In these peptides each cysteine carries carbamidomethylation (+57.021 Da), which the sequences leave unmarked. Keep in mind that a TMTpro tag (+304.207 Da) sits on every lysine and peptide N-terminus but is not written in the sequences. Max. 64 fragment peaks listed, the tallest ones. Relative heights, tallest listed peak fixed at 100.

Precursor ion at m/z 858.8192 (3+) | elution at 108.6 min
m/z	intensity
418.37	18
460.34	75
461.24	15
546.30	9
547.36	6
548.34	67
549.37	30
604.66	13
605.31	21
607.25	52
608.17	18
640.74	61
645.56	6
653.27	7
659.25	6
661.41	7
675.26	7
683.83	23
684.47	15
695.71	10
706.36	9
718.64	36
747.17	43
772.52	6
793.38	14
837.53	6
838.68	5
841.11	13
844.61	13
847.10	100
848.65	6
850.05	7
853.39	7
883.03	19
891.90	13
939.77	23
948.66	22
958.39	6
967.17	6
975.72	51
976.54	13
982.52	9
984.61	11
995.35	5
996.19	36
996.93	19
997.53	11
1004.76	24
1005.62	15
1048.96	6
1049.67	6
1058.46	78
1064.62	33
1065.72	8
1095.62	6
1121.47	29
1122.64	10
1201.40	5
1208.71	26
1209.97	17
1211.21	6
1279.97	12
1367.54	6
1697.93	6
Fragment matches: 460.34 (y4), 607.25 (y5), 706.36 (y6), 793.38 (y7), 1064.62 (y10), 1121.47 (y11), 604.66 (y12^2), 958.39 (y19^2), 418.37 (b1), 659.25 (b4), 982.52 (b7), 1095.62 (b8), 548.34 (b8^2), 1279.97 (b10), 640.74 (b10^2), 891.90 (b16^2), 984.61 (b18^2), 1058.46 (b19^2), 844.61 (y17-H2O^2), 718.64 (b12-H2O^2), 747.17 (b13-H2O^2), 975.72 (b18-H2O^2), 683.83 (y14^2 or b11^2), 1208.71 (y12 or b9), 461.24 (y4 M+1), 608.17 (y5 M+1), 1065.72 (y10 M+1), 1122.64 (y11 M+1)
Rank 1: LPGSPLILIASSGPSSSVFPTSR - 99%
Calculated monoisotopic mass: 2573.4389 Da
Mass error: -1.2 ppm
Matched intensity: 59%
Bonds covered: 12 of 22
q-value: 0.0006
Protein: KAT8 regulatory NSL complex subunit 3 (KANSL3, Q9P2N6)
Position in protein: 268-290
Measured neutral mass: 2573.436 Da

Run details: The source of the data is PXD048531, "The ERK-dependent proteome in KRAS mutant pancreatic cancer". The sample is from Homo sapiens. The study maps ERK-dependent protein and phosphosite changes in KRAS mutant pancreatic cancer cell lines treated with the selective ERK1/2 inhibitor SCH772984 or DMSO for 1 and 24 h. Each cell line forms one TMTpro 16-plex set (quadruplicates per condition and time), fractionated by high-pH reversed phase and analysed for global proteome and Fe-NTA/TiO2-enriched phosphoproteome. Urea lysis, reduction/alkylation, LysC/trypsin digestion, TMTpro 16-plex labelling, high-pH RP fractionation (24 proteome fractions; Fe-NTA then TiO2 phosphoenrichment), nanoLC C18 120 min on Orbitrap Fusion Lumos, SPS-MS3 for proteome, HCD MS2 for phosphoproteome. Conditions of this sample: material: cultured cells; health: pancreatic ductal adenocarcinoma (KRAS mutant); extract: total peptides (global proteome); multiplexed conditions: SCH772984 1 uM vs vehicle (DMSO), 1 h and 24 h; fraction: 15. The peptides come from proteins digested with trypsin. Fragmentation by CID; spectra measured on Orbitrap Fusion Lumos. Fragments were measured at unit resolution, so match them within 0.5 m/z.